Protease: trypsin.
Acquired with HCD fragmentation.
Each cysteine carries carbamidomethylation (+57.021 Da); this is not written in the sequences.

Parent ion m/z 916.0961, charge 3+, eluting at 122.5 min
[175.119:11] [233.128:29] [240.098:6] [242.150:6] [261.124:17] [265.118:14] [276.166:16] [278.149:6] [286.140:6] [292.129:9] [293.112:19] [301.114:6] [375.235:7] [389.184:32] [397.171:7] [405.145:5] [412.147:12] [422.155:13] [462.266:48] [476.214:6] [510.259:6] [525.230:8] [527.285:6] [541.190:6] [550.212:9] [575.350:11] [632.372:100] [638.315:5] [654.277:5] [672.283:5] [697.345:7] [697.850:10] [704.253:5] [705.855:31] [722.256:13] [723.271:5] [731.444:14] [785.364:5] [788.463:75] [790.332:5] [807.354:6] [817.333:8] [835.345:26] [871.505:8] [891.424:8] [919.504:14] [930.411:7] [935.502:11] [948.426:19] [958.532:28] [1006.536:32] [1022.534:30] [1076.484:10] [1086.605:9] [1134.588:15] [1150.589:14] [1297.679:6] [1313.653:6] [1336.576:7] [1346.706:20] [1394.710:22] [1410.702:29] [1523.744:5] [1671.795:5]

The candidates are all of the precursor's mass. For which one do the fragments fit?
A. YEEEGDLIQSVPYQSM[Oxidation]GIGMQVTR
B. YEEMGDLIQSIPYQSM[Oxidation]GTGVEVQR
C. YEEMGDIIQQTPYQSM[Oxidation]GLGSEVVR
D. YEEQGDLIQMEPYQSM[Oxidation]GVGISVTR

Candidate D.

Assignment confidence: probable
Alternatives: YEEQGDLIQM[Oxidation]EPYQSMGVGISVTR (outside chance)
Assigned peaks (best match): 632.372 y6+; 788.463 y8+; 462.266 y4+; 389.184 internal-PYQ; 705.855 y13++; 1022.534 y10+; 233.128 internal-PY-CO; 1410.702 y13+; 958.532 y10-CH4SO+; 835.345 b7+; 1346.706 y13-CH4SO+; 948.426 b8+; 293.112 b2+; 261.124 internal-PY; 276.166 y2+; 265.118 a2+; 1150.589 y11+; 731.444 y7+; 722.256 b6+; 422.155 b3+; 935.502 y9+; 575.350 y5+; 175.119 y1+; 1076.484 b9+; 697.850 y13-NH3++ iso1; 292.129 internal-YQ; 550.212 b4+; 817.333 b7-H2O+; 375.235 y3+; 697.345 y13-NH3++; 930.411 b8-H2O+; 1336.576 b11+; 1313.653 y12+; 301.114 internal-QGD; 286.140 internal-GDL; 807.354 a7+; 242.150 internal-IQ; 476.214 internal-PYQS; 704.253 b6-H2O+